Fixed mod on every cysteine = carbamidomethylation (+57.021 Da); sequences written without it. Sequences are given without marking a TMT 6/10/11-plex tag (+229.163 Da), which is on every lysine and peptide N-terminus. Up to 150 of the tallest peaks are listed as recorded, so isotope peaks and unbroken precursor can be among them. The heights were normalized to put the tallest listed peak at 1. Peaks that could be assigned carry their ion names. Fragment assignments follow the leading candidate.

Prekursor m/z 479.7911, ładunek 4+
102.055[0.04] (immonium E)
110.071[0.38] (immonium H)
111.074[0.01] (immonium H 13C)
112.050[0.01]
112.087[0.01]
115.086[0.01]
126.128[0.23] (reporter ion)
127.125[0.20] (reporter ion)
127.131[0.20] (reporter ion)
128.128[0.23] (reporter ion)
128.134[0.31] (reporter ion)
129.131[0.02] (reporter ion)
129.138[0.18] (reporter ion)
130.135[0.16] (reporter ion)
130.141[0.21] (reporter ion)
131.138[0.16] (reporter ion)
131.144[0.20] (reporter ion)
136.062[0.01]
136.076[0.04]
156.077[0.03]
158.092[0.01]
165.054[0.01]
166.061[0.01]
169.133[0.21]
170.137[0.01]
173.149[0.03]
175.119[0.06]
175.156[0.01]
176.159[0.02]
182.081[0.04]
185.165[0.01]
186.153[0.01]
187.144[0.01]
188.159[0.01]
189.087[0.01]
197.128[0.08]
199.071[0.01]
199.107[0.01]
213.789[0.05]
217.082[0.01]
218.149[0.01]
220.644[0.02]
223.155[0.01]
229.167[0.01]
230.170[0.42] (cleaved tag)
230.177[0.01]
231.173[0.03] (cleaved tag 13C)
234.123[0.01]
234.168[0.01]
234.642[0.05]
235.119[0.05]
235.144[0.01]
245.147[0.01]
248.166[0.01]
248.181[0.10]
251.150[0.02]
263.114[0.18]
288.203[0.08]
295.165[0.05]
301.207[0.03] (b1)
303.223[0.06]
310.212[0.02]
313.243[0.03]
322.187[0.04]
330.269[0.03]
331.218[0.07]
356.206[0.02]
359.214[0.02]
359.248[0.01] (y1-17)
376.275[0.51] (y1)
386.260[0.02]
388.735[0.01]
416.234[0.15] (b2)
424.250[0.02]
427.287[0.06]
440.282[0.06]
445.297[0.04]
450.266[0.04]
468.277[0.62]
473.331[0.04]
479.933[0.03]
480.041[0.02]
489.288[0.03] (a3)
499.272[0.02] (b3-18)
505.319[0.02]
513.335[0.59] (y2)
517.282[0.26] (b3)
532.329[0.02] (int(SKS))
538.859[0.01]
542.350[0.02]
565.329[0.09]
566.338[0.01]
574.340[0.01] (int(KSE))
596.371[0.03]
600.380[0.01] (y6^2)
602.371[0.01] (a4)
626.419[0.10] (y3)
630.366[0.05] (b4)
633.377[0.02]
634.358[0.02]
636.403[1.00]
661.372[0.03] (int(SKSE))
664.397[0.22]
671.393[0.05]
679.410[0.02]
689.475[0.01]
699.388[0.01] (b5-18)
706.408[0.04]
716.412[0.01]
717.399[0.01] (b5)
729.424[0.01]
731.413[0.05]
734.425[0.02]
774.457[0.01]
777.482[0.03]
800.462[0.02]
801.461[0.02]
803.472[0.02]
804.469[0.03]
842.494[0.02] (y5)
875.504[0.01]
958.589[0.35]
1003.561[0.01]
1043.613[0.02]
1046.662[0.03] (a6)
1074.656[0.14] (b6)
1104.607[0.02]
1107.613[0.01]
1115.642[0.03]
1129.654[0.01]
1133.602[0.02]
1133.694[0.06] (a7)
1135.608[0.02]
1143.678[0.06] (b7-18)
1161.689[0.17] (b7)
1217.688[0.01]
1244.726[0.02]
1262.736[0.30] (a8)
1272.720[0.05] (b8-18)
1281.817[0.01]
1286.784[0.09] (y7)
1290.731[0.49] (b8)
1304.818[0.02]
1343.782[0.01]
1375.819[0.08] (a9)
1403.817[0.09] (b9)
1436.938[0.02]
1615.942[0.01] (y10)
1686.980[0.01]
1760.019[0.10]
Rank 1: ADTISKSELHK
P(correct): 99%
Mods: only the fixed ones
Molecular formula: C76[13C]12H149N18[15N]3O25
Explained intensity: 56%
Protein: Septin-8 (SEPTIN8, Q92599)
Observed mass: 1915.135 Da
Order not shown by the fragments: none

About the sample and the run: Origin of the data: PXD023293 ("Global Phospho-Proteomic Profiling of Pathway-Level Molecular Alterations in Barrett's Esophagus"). Species sampled: Homo sapiens. The sample: material: esophageal biopsy; multiplexed: Barrett's esophagus, paired adjacent normal and non-Barrett's control biopsies. The digestion used trypsin. What were the spectra measured on? Q Exactive HF-X. Peaks come from MaxQuant's processed lists, in which most multiply charged fragments are given as 1+.